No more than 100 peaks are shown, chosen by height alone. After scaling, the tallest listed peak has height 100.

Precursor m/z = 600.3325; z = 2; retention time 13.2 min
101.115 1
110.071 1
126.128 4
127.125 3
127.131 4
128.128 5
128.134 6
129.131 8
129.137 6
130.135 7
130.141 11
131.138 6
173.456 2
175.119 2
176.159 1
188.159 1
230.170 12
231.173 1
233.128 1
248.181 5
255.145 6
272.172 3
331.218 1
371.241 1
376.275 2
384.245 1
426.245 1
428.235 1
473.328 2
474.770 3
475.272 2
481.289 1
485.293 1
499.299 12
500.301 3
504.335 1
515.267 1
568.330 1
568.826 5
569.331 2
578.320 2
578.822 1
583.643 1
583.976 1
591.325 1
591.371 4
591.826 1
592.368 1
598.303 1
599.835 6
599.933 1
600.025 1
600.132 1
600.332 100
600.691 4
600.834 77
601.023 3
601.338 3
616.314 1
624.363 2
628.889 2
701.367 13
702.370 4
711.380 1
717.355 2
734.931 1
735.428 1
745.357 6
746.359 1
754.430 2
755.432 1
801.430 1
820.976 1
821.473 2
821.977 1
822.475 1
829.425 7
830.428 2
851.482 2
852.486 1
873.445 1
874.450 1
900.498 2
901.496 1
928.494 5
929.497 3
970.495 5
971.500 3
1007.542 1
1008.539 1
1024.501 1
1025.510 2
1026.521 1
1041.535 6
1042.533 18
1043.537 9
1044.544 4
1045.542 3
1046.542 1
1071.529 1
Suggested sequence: (+229.16)-PGTTDQVPR
Match probability: 99%
PTMs: a TMT 6/10/11-plex tag on the N-terminus
Elemental formula: C48[13C]4H87N14[15N]O17
Calculated monoisotopic mass: 1198.6509 Da
Cleavages seen: 7 of 8
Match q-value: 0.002
From protein: Isoform LCRMP-4 of Dihydropyrimidinase-related protein 3 (DPYSL3, Q14195-2)
Position in protein: 23-31
Neutral mass: 1198.650 Da
Stretches of unproven order: T4-D5
Fragment ions:
600.332	p++
600.834	p++ isotope
701.367	b5+
499.299	y4+
230.170	cleaved tag
130.141	reporter ion
129.131	reporter ion
130.135	reporter ion
829.425	b6+
131.138	reporter ion
255.145	y2-NH3+
128.134	reporter ion
129.137	reporter ion
128.128	reporter ion
928.494	b7+
702.370	b5+ isotope
127.131	reporter ion
126.128	reporter ion
127.125	reporter ion
601.338	p++ 2nd isotope
500.301	y4+ isotope
272.172	y2+
929.497	b7+ isotope
830.428	b6+ isotope
175.119	y1+
900.498	a7+
568.330	b4-H2O+
873.445	y8+
591.826	p-H2O++ isotope
1007.542	b8-H2O+
801.430	a6+
481.289	y4-H2O+
591.325	p-H2O++
231.173	cleaved tag isotope
371.241	y3+
485.293	b3+
384.245	b2+
901.496	a7+ isotope
874.450	y8+ isotope
1008.539	b8-H2O+ isotope

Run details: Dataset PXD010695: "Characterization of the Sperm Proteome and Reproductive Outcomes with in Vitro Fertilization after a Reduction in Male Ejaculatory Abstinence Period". Organism: Homo sapiens. Conditions of this sample: material: sperm from semen; clinical group: normal. Proteolytic enzyme: trypsin. Instrument: Orbitrap Fusion; fragmentation: HCD.